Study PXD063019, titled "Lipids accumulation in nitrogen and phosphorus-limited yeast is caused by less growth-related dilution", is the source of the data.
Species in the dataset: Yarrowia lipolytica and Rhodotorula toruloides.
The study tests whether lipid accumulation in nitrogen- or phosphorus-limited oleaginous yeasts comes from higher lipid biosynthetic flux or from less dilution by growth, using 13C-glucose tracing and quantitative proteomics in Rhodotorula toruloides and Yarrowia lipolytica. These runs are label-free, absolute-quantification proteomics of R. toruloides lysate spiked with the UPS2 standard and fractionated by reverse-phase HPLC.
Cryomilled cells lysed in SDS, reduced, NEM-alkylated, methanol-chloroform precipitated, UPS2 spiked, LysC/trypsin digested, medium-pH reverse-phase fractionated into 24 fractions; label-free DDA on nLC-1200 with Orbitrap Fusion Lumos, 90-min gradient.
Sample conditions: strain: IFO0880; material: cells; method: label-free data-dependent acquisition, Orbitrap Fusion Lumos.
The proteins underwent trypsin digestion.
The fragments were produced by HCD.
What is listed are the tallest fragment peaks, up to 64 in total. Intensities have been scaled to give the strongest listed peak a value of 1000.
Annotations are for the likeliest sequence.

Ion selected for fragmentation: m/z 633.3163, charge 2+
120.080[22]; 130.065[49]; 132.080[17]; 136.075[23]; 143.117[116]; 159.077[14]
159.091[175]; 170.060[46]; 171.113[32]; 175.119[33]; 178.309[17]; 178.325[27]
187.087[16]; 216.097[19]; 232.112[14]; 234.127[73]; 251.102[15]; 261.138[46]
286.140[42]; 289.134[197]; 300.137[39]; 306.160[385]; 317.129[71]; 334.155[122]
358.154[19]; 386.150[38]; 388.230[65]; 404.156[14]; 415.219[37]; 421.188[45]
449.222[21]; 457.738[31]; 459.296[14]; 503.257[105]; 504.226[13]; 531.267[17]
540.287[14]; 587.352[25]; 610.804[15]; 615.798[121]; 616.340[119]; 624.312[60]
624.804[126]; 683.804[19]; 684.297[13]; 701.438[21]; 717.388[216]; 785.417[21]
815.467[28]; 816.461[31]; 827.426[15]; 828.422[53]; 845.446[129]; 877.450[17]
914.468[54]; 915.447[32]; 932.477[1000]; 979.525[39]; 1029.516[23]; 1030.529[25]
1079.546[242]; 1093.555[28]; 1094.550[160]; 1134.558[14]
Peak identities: 175.119 -> y1 | 388.230 -> y3 | 503.257 -> y4 | 616.340 -> y5 | 717.388 -> y6 | 845.446 -> y7 | 932.477 -> y8 | 1079.546 -> y9 | 334.155 -> b2 | 421.188 -> b3 | 828.422 -> y7-17 | 914.468 -> y8-18 | 915.447 -> y8-17 | 457.738 -> y8-18^2+ | 531.267 -> y9-18^2+ | 306.160 -> a2 | 624.312 -> precursor-18^2+ | 624.804 -> precursor-17^2+ | 216.097 -> int(SQ) | 120.080 -> immonium F | 159.091 -> immonium W
Potential peptides:
#1 WFSQTLDNVR: confident
Formula: C57H84N16O17; Error: -1.6 ppm; Matched intensity: 65%; Backbone bonds with an ion: 8 of 9; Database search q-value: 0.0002; Residues the ladder does not order: N8-V9